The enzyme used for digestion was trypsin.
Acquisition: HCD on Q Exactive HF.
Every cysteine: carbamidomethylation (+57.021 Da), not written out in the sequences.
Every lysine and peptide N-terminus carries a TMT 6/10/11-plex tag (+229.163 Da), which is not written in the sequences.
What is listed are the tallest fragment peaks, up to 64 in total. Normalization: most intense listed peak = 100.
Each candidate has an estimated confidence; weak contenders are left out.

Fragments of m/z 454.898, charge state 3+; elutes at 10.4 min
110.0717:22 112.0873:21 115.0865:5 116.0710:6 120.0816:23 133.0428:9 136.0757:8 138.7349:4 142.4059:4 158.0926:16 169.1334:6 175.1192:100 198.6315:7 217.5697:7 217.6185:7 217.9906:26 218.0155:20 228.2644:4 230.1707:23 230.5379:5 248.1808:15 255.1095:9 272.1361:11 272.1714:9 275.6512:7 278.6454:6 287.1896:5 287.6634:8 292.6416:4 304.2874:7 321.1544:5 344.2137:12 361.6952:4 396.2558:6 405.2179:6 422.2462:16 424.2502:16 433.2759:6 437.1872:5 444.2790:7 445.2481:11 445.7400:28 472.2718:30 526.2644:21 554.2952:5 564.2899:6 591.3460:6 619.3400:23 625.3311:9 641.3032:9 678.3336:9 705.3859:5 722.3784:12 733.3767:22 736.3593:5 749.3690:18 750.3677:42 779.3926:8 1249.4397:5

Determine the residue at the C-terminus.
Arginine, written R.

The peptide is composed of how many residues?
It contains 10 residues.

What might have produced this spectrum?
GHCGPVYSTR [very high]

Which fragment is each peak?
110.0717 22 immonium H
112.0873 21 immonium R-17
115.0865 5 ?
116.0710 6 ?
120.0816 23 ?
133.0428 9 immonium C(cam)
136.0757 8 immonium Y
138.7349 4 ?
142.4059 4 ?
158.0926 16 y1-17
169.1334 6 ?
175.1192 100 y1
198.6315 7 ?
217.5697 7 ?
217.6185 7 ?
217.9906 26 ?
218.0155 20 ?
228.2644 4 ?
230.1707 23 cleaved tag
230.5379 5 ?
248.1808 15 ?
255.1095 9 ?
272.1361 11 ?
272.1714 9 ?
275.6512 7 ?
278.6454 6 ?
287.1896 5 b1
287.6634 8 ?
292.6416 4 b3^2
304.2874 7 ?
321.1544 5 b4^2
344.2137 12 ?
361.6952 4 y6^2
396.2558 6 a2
405.2179 6 ?
422.2462 16 ?
424.2502 16 b2
433.2759 6 ?
437.1872 5 ?
444.2790 7 ?
445.2481 11 ?
445.7400 28 ?
472.2718 30 ?
526.2644 21 y4
554.2952 5 ?
564.2899 6 ?
591.3460 6 ?
619.3400 23 ?
625.3311 9 y5
641.3032 9 b4
678.3336 9 ?
705.3859 5 ?
722.3784 12 y6
733.3767 22 ?
736.3593 5 ?
749.3690 18 ?
750.3677 42 ?
779.3926 8 y7
1249.4397 5 ?

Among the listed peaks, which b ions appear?
b1, b2, b3 and b4.

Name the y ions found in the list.
y1, y4, y5, y6 and y7.

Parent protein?
TATA-box binding protein associated factor 5 like 1 (Taf5l1, A0ABK0M2M1), residues 457 to 466; the same sequence is also encoded elsewhere (other genes: 1).